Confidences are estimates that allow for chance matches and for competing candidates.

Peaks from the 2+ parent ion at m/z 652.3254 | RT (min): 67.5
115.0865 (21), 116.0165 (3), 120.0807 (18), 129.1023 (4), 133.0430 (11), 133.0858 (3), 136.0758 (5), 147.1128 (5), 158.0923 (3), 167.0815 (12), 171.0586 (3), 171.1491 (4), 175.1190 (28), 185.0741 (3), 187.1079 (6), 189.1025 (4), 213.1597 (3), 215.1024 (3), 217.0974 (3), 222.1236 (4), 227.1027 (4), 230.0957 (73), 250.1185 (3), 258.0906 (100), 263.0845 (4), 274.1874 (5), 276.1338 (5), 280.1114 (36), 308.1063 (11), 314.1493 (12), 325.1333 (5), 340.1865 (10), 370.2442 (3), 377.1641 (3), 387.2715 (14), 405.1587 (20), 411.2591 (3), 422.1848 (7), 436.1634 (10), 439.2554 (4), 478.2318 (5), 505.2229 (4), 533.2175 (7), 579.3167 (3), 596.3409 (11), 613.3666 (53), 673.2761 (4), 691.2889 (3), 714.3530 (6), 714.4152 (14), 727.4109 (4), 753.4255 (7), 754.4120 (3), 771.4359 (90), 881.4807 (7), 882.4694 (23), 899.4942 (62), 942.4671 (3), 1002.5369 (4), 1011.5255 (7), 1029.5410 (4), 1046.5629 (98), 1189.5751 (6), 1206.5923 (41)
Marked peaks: immonium F (120.0807), immonium C(cam) (133.0430), y1-NH3 (158.0923), y1 (175.1190), internal LV (213.1597), internal PE (227.1027), a2 (230.0957), b2 (258.0906), y2 (274.1874), internal FQ (276.1338), internal C(+57.02)F-CO (280.1114), internal C(+57.02)F (308.1063), internal PEL (340.1865), y3-NH3 (370.2442), a3 (377.1641), y3 (387.2715), b3 (405.1587), internal C(+57.02)FQ (436.1634), internal PELV (439.2554), a4 (505.2229), b4 (533.2175), y5-NH3 (596.3409), y5 (613.3666), b6-H2O (673.2761), b6 (691.2889), y6 (714.4152), y7-H2O (753.4255), y7-NH3 (754.4120), y7 (771.4359), y8-H2O (881.4807), y8-NH3 (882.4694), y8 (899.4942), y9-NH3 (1029.5410), y9 (1046.5629), y10-NH3 (1189.5751), y10 (1206.5923)
Peptide: PC(+57.02)FQGTPELVR
Confidence: 99%
Modified residues: carbamidomethylation on C2 | Protein's organism: Homo sapiens

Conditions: Species: Homo sapiens. Sample details: clinical group: histologically normal; time: adult; material: pancreas; extract: basic reversed-phase peptide fractionation; method: basic reversed-phase fractionation, LTQ Orbitrap Elite; fraction: 11. Fragmentation type: HCD.